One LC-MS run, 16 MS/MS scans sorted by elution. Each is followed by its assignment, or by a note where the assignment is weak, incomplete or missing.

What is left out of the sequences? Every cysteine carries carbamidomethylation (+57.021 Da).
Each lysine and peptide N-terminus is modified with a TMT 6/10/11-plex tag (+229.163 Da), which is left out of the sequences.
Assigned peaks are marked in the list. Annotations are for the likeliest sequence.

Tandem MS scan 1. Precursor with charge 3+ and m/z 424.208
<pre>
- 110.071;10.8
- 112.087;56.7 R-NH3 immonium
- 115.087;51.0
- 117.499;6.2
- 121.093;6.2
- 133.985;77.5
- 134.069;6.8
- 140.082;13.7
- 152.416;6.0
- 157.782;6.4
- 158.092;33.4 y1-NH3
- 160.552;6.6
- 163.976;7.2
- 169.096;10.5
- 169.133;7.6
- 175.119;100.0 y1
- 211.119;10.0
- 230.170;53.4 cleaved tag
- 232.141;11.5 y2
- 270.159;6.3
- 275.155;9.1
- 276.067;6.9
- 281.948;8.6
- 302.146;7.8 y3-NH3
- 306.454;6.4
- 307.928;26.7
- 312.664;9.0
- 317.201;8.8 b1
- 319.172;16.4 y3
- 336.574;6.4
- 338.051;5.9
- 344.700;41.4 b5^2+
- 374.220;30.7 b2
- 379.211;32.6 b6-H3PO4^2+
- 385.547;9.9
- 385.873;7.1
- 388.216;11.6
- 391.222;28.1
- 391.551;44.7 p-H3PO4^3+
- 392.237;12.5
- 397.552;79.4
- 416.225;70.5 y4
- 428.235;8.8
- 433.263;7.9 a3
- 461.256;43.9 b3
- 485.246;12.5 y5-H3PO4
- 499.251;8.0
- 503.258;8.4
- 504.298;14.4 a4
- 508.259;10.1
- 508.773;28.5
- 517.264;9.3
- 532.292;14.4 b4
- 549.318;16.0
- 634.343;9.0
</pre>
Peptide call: SGSARS[+79.9663]PSGR, confident, 99%
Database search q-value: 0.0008; Observed mass: 1269.602 Da; Order not fixed by the main ion series: none

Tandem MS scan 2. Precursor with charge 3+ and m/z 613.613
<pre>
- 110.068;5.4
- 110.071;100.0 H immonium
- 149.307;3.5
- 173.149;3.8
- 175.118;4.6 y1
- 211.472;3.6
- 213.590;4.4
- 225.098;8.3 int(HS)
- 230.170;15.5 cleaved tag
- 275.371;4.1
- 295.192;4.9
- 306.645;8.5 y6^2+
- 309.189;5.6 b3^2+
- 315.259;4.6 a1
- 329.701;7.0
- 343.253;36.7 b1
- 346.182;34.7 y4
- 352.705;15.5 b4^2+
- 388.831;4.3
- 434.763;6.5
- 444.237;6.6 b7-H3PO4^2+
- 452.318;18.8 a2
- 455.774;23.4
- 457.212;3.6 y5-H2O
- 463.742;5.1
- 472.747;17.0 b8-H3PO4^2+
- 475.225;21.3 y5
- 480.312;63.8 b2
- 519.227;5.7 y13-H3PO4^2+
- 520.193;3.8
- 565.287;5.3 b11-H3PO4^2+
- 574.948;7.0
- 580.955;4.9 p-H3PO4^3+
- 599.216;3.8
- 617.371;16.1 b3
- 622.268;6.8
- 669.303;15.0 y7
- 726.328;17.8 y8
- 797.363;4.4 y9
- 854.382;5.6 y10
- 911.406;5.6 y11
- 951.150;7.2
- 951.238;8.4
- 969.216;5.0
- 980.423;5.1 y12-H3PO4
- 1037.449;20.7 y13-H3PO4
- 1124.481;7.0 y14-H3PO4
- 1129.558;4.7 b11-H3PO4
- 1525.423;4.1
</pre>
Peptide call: LHHSGS[+79.9663]GGAGGHEGGGR, confident, 99%
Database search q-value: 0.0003; Observed mass: 1837.817 Da; Order not fixed by the main ion series: G5-S6

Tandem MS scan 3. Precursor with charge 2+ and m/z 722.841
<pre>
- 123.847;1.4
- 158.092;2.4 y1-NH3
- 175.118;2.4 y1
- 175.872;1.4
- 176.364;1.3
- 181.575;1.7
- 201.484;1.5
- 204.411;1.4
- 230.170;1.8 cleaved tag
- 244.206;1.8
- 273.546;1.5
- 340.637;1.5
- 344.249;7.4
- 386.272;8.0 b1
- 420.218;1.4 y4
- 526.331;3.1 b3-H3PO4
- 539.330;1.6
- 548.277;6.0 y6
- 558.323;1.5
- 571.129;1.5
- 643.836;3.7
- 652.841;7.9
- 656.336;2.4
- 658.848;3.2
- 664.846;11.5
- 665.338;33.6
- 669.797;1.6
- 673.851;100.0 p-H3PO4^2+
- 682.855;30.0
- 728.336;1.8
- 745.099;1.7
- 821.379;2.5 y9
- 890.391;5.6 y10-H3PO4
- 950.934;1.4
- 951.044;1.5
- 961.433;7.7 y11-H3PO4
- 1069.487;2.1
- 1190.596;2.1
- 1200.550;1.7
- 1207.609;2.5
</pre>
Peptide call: RAS[+79.9663]GSEGATSGR, fairly confident, 95%
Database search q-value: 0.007; Observed mass: 1443.667 Da; Order not fixed by the main ion series: A2-S3, G4-E6, G7-A8, T9-G11

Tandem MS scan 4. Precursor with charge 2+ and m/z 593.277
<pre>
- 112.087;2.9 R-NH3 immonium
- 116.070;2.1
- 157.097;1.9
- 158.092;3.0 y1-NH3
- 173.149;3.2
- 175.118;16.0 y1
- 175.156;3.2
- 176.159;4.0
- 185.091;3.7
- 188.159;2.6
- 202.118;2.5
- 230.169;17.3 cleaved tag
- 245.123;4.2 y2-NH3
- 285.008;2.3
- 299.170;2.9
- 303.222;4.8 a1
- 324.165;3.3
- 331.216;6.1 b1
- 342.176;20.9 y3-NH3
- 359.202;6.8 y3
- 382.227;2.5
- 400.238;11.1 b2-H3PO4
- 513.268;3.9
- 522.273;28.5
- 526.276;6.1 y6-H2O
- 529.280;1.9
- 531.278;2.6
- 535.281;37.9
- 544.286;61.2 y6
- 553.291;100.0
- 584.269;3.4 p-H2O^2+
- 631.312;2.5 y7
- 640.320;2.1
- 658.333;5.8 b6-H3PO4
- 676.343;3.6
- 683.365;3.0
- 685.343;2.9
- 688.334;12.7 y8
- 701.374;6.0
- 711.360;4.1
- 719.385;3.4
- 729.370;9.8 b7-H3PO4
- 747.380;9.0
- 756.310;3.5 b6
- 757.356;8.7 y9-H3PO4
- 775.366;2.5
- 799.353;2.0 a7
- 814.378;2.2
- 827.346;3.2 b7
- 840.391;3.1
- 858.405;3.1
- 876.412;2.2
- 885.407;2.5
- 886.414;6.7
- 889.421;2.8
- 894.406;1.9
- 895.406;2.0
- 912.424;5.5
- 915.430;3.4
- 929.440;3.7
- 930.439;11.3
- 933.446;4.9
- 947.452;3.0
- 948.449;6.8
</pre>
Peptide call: TS[+79.9663]GSGGAPSR, fairly confident, 95%
Observed mass: 1184.539 Da; Order not fixed by the main ion series: P8-S9

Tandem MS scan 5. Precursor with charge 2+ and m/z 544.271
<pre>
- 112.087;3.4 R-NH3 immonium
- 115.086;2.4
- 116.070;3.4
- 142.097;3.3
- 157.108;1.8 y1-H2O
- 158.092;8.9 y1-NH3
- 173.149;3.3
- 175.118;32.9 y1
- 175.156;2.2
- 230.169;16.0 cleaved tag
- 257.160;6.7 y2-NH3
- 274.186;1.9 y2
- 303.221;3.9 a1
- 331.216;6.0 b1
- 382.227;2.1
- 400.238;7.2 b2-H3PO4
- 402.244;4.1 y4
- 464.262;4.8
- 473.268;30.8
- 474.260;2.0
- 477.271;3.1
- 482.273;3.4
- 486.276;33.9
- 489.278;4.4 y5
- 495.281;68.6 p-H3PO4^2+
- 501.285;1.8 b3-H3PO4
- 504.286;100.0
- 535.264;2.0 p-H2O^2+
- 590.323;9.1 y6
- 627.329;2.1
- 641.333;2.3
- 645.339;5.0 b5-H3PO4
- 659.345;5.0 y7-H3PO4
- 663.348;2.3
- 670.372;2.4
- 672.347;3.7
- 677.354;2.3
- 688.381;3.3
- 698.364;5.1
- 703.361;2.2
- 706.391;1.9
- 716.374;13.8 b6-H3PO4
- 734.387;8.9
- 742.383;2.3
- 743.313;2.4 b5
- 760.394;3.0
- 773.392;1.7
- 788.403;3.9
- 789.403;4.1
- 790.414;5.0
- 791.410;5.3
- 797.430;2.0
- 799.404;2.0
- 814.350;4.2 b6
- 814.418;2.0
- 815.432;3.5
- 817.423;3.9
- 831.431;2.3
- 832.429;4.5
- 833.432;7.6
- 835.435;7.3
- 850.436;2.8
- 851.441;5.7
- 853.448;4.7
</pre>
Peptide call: TS[+79.9663]TSGAVR, fairly confident, 95%
Observed mass: 1086.527 Da; Order not fixed by the main ion series: none

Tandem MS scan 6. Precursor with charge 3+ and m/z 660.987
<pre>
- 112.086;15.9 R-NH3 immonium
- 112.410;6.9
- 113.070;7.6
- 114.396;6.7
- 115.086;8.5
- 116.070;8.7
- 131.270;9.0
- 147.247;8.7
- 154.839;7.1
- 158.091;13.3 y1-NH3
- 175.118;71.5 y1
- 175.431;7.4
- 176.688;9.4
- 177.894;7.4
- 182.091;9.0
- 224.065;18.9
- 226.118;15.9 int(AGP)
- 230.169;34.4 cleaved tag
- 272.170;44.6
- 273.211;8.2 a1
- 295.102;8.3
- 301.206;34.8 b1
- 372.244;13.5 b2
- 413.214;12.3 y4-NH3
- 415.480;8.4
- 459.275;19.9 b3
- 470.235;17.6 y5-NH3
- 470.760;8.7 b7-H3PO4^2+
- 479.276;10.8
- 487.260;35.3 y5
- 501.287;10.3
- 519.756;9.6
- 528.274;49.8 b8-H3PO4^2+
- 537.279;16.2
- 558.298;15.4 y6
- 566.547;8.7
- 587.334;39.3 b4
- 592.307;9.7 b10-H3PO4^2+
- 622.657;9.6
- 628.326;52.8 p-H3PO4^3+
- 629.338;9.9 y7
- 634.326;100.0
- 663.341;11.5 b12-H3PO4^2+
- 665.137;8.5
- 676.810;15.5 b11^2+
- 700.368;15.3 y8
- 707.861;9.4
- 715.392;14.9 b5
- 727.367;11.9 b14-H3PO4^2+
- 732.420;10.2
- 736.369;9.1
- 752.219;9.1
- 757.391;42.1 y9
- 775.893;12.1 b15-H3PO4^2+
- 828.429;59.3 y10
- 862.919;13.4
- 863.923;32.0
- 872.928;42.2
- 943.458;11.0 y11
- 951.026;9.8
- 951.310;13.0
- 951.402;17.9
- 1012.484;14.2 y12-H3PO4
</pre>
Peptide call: AASQQRS[+79.9663]DAGAAAGPASR, confident, 99%
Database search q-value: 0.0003; Observed mass: 1979.939 Da; Order not fixed by the main ion series: R6-S7, G14-S17

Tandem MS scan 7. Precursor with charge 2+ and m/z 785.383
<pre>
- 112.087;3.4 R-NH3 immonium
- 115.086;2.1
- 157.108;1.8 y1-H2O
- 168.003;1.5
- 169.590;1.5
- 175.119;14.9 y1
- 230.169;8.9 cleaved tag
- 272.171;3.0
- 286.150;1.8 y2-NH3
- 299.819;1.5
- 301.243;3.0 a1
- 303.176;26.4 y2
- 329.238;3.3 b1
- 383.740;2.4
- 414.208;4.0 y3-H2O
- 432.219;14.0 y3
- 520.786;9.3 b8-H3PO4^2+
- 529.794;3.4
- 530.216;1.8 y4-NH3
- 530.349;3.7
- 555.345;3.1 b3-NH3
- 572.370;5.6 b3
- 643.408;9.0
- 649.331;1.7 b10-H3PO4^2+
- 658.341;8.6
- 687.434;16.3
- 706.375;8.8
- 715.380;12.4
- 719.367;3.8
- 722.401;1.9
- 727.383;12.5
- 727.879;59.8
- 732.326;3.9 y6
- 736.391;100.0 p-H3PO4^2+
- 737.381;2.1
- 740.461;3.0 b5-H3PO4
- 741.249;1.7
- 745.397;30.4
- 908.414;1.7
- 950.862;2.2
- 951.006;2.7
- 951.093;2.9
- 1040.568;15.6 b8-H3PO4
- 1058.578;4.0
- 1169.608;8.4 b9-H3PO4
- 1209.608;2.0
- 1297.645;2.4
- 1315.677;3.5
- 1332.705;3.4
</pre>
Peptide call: VSRVS[+79.9663]ANDEQR, confident, 99%
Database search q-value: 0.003; Observed mass: 1568.751 Da; Order not fixed by the main ion series: S2-R3, V4-S5, A6-D8

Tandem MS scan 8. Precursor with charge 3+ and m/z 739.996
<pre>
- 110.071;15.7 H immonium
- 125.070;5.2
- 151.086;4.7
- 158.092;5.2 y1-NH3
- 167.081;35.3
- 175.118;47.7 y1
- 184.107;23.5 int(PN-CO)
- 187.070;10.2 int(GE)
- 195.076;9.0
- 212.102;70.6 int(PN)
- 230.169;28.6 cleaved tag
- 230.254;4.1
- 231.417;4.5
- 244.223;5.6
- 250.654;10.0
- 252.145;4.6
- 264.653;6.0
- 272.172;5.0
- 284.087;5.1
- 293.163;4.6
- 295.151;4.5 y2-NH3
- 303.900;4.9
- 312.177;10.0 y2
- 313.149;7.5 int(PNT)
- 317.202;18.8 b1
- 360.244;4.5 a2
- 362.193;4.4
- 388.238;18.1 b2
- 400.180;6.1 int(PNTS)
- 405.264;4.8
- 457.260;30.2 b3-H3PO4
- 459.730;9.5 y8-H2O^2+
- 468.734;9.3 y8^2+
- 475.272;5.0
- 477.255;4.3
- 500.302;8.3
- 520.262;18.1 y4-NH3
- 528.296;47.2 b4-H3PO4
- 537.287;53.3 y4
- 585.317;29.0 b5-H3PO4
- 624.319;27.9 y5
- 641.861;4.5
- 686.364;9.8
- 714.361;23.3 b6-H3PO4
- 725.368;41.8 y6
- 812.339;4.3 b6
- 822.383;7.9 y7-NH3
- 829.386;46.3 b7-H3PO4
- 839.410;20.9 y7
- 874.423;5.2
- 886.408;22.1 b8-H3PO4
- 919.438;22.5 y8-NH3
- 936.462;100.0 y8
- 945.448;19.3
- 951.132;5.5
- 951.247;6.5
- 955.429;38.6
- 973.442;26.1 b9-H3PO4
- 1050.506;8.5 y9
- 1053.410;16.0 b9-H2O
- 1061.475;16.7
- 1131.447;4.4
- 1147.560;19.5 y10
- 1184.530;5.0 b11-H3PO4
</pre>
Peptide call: SAS[+79.9663]AGEDGSPNPNTSPQHR, confident, 99%
Observed mass: 2216.966 Da; Order not fixed by the main ion series: S3-E6, D7-S9, P16-Q17

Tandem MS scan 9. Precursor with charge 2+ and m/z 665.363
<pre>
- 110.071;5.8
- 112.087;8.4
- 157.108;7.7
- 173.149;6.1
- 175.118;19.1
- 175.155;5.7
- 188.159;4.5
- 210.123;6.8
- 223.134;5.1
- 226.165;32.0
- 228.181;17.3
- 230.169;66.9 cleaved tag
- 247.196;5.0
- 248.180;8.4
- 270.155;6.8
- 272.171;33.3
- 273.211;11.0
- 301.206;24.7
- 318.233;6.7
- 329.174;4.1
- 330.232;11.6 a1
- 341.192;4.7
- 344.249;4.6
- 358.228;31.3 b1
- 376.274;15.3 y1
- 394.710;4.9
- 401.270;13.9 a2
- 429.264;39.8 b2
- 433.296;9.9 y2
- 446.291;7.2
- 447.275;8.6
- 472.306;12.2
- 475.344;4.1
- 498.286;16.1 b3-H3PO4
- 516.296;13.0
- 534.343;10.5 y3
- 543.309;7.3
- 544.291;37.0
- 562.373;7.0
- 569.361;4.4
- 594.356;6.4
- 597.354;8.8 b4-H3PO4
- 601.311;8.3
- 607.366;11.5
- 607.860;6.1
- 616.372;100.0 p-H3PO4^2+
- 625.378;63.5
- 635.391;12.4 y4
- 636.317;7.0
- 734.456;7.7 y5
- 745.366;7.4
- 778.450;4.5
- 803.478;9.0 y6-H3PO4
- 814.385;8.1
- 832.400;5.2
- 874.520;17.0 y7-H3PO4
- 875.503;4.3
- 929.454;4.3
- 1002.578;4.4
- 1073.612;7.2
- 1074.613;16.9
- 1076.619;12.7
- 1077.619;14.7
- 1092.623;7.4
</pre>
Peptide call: QAS[+79.9663]VTTGK, fairly confident, 95%
Observed mass: 1328.711 Da; Order not fixed by the main ion series: none

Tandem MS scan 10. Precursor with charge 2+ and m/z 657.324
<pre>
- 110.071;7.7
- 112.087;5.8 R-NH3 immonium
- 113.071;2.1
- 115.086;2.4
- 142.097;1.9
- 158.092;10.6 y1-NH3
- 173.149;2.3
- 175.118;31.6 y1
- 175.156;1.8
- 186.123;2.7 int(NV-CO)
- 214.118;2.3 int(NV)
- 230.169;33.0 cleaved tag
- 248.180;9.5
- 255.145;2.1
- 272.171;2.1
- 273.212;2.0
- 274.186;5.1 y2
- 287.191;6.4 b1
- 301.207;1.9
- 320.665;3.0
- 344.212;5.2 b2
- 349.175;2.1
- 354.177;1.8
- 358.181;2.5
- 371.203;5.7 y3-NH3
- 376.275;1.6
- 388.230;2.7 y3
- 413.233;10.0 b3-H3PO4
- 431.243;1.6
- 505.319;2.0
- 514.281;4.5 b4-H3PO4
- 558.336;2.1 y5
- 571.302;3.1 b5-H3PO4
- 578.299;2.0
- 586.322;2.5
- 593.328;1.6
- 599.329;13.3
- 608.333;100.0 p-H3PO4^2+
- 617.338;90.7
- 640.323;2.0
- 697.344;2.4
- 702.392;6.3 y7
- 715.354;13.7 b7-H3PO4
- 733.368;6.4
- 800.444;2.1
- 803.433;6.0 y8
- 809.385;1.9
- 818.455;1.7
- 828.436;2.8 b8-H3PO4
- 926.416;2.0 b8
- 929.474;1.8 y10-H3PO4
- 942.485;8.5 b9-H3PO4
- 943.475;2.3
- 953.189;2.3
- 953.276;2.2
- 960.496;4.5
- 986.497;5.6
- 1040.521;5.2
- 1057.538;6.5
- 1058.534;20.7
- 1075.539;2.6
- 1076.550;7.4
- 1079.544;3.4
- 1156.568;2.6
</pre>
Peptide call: GGS[+79.9663]TGSGLNVR, fairly confident, 90%; alternatively GGST[+79.9663]GSGLNVR, doubtful, 10%
The doubt is over which residue is modified.
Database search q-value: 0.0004; Observed mass: 1312.633 Da; Order not fixed by the main ion series: G5-S6, G7-L8

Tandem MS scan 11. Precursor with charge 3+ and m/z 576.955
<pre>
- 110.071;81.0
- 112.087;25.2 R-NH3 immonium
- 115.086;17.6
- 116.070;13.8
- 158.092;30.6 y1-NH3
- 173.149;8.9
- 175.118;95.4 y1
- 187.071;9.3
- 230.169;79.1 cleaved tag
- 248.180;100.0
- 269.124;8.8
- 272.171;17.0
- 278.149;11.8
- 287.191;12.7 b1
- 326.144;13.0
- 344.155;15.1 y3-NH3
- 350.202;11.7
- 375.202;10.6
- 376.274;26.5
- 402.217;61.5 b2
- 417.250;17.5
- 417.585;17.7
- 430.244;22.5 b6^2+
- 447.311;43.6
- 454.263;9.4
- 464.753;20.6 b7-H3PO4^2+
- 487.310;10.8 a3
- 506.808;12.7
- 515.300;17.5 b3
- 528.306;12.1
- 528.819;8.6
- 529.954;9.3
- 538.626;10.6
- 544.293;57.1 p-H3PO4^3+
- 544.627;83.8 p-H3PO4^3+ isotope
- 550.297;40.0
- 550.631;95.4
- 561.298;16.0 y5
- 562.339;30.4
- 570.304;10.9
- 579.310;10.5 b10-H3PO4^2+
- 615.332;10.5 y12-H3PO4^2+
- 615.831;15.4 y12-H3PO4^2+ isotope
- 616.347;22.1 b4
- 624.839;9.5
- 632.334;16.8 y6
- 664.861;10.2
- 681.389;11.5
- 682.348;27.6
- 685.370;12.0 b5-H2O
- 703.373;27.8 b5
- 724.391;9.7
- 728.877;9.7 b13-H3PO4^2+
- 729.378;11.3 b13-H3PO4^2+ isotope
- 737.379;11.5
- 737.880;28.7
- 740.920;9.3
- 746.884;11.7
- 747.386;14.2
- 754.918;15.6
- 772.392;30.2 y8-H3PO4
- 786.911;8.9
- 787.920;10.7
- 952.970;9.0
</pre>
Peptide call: GDLTSRS[+79.9663]AASLGER, fairly confident, 85%; alternatively GDLTS[+79.9663]RSAASLGER, doubtful, 10%
The doubt is over which residue is modified.
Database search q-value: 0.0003; Observed mass: 1727.843 Da; Order not fixed by the main ion series: S7-A8, S10-E13

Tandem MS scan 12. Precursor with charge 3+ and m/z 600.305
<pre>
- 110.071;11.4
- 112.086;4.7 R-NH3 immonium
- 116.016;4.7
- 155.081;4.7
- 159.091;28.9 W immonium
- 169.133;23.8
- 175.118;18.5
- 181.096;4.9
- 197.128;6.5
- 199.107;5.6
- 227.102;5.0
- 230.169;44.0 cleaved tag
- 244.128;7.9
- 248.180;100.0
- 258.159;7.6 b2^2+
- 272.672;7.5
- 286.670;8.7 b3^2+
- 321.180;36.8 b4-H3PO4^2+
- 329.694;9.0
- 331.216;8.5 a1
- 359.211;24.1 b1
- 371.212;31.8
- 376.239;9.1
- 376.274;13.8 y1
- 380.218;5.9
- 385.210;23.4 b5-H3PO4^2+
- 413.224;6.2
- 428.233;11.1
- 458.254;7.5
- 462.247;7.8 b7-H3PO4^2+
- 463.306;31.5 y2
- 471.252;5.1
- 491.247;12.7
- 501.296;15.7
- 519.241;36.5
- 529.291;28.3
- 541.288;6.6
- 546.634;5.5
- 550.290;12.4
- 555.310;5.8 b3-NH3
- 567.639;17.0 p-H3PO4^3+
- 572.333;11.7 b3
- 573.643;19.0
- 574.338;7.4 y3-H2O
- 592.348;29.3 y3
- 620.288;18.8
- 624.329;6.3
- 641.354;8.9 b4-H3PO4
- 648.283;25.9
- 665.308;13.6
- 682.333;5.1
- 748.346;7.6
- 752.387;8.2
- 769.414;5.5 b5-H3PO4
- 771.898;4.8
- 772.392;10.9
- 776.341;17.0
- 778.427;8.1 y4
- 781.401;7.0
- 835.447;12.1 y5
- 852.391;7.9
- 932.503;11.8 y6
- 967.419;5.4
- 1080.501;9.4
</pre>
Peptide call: ERGS[+79.9663]QPGWESK, fairly confident, 90%
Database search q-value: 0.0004; Observed mass: 1797.893 Da; Order not fixed by the main ion series: S4-Q5

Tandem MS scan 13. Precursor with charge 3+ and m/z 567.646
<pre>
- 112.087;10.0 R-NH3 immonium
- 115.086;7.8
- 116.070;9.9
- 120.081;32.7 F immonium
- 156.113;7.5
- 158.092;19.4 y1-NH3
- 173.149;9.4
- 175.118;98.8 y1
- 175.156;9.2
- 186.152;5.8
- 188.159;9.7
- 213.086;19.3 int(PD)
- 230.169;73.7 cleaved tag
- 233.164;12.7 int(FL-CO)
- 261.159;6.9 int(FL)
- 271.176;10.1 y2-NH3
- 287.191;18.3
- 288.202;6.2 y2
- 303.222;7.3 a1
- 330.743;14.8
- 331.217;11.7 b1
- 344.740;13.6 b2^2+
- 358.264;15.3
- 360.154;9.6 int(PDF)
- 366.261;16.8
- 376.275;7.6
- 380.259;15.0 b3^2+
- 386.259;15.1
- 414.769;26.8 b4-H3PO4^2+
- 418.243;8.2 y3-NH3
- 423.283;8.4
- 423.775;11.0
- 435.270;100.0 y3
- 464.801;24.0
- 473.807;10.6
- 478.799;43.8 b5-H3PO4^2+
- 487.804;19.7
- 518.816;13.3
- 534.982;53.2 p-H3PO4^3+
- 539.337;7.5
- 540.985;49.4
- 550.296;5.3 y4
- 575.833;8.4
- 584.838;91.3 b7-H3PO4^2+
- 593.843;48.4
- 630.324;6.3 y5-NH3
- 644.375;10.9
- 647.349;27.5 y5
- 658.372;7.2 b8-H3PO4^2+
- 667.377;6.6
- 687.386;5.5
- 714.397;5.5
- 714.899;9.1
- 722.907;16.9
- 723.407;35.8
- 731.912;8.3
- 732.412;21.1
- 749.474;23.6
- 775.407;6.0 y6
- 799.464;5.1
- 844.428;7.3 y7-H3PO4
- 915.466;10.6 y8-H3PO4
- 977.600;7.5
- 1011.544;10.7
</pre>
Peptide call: TKAS[+79.9663]QPDFLR, confident, 99%
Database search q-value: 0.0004; Observed mass: 1699.916 Da; Order not fixed by the main ion series: none

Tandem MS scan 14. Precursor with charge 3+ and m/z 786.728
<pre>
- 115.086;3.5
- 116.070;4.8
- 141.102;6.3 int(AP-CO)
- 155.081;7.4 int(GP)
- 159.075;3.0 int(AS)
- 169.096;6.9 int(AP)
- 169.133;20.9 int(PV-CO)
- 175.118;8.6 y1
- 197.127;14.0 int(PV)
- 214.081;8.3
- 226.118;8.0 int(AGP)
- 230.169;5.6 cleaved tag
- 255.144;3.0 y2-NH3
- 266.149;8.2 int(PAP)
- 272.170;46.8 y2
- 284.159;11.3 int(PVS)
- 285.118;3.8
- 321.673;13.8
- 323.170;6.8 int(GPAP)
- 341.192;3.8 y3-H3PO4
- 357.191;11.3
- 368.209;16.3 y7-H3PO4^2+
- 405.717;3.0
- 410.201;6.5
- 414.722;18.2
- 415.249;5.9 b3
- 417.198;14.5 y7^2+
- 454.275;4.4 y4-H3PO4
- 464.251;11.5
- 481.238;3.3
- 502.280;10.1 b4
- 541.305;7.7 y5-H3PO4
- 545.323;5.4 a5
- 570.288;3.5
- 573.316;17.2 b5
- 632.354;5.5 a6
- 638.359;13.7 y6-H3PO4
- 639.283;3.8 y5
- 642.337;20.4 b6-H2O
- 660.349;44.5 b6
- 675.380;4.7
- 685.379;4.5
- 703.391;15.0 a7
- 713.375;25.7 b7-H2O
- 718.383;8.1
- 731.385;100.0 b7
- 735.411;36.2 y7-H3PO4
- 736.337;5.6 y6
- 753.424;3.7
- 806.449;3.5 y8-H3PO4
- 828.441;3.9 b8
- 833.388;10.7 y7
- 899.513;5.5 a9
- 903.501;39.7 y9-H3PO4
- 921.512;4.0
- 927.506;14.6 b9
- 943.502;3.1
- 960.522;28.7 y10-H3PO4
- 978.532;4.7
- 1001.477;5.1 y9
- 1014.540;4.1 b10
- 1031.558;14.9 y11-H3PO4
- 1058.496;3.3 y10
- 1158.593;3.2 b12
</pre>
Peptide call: GGASASAPVSGSAAGPAPPSLS[+79.9663]PR, confident, 98%
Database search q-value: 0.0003; Observed mass: 2357.162 Da; Order not fixed by the main ion series: G1-A3, G11-S12, P16-A17, S20-S22

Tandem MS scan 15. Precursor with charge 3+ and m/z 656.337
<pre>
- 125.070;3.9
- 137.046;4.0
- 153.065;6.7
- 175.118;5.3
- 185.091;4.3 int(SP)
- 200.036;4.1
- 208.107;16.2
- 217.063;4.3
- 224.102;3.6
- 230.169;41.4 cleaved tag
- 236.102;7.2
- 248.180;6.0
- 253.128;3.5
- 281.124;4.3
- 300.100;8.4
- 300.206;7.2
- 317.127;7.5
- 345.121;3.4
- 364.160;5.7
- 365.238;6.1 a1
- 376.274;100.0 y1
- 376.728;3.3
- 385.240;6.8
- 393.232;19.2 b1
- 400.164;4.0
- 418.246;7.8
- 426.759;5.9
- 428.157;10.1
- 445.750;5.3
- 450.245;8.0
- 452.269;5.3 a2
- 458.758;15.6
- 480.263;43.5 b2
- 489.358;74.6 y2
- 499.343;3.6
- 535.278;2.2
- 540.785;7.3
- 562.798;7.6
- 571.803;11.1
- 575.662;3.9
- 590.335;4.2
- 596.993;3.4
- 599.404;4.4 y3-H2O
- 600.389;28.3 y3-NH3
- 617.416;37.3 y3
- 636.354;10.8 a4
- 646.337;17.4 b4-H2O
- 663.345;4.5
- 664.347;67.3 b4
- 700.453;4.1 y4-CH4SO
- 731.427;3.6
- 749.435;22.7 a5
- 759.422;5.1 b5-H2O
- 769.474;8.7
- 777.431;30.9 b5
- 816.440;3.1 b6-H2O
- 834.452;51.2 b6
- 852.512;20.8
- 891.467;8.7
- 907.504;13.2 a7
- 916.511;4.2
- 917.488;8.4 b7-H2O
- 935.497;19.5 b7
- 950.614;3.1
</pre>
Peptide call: YSPSLGTT[+79.9663]SM[+15.9949]QLK, tentative, 50%; alternatively YSPSLGTTS[+79.9663]M[+15.9949]QLK, tentative, 45%
The doubt is over which residue is modified.
Observed mass: 1965.989 Da

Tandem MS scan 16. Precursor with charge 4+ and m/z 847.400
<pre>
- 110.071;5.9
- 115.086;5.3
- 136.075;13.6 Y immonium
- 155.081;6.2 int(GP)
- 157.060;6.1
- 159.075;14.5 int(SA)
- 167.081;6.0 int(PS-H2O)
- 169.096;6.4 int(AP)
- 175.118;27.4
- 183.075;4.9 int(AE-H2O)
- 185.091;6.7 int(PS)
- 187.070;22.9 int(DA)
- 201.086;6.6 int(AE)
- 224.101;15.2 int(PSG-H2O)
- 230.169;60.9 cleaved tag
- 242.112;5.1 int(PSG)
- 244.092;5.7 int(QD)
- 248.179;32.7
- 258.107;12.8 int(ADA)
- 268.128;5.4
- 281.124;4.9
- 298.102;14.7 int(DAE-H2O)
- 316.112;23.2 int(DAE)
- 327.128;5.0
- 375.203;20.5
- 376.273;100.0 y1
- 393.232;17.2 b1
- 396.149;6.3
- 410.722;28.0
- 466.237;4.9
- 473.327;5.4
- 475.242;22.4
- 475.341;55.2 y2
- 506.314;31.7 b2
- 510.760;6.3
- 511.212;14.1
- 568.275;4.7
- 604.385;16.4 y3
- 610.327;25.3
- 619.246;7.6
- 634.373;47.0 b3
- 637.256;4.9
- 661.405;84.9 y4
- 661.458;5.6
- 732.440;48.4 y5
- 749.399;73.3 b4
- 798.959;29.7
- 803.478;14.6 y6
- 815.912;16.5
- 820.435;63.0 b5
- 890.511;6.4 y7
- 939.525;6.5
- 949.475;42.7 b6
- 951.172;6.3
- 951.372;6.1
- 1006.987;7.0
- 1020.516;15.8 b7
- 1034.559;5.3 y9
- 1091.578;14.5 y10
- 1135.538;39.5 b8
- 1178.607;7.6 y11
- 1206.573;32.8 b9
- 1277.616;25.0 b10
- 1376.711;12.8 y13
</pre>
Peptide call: YLQDAEADAAPSGPGNGS[+79.9663]PTSGGSSAAGEVK, leaning, 75%; alternatively YLQDAEADAAPS[+79.9663]GPGNGSPTSGGSSAAGEVK, doubtful, 20%
The doubt is over which residue is modified.
Observed mass: 3385.571 Da

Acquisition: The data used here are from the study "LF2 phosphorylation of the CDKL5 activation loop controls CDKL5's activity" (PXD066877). The origin of the sample is Chlamydomonas reinhardtii. The enzyme used for digestion was trypsin. Fragmentation = HCD.